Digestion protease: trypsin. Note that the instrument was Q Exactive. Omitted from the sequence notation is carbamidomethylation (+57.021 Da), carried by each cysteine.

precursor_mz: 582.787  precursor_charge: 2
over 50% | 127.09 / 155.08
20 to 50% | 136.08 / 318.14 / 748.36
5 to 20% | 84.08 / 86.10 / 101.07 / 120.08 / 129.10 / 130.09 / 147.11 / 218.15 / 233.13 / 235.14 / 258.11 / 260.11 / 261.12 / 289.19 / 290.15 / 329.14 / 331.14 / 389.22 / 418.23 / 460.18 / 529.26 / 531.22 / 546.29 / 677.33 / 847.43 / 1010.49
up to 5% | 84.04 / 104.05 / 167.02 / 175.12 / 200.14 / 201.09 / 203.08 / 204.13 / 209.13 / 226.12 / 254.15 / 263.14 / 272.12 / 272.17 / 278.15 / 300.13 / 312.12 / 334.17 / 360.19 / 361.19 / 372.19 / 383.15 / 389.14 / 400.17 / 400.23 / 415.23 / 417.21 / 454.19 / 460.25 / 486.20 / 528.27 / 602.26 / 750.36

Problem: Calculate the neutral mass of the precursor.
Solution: Evaluating 2 × (m/z − 1.00728) gives 1163.559 Da.

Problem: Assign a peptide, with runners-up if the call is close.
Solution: GPYVAMQEAAK
Est. probability: 0.99
Other possibilities: none

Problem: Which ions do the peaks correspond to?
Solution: y_1 +K at 147.11 | y_2 +A at 218.15 | y_3 +A at 289.19 | y_4 +E at 418.23 | y_5 +Q at 546.29 | y_6 +M at 677.33 | y_7 +A at 748.36 | y_8 +V at 847.43 | y_9 +Y at 1010.49 | b_2 +GP at 155.08 | b_3 +Y at 318.14 | b_4 +V at 417.21 | y_1-H2O at 129.10 | y_1-NH3 at 130.09 | y_2-H2O at 200.14 | y_5-H2O at 528.27 | y_5-NH3 at 529.26 | b_3-H2O at 300.13 | a_2 at 127.09 | a_3 at 290.15 | a_4 at 389.22 | EA internal at 201.09 | AM internal at 203.08 | PY-CO internal at 233.13 | YV-CO internal at 235.14 | QE internal at 258.11 | MQ internal at 260.11 | PY internal at 261.12 | YV internal at 263.14 | EAA internal at 272.12 | QEA internal at 329.14 | AMQ internal at 331.14 | YVA internal at 334.17 | PYV internal at 360.19 | AMQE internal at 460.18 | imm E-H2O at 84.04 | imm K-NH3 at 84.08 | imm Q at 101.07 | imm M at 104.05 | imm Y at 136.08

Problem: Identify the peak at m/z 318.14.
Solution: m/z 318.14, ion b_3, the first 3 residues (GPY), charge 1+.

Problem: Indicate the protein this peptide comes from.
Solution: Putative oxidoreductase (NITMOv2_0018, A0A0K2G7A5), residues 118 to 128.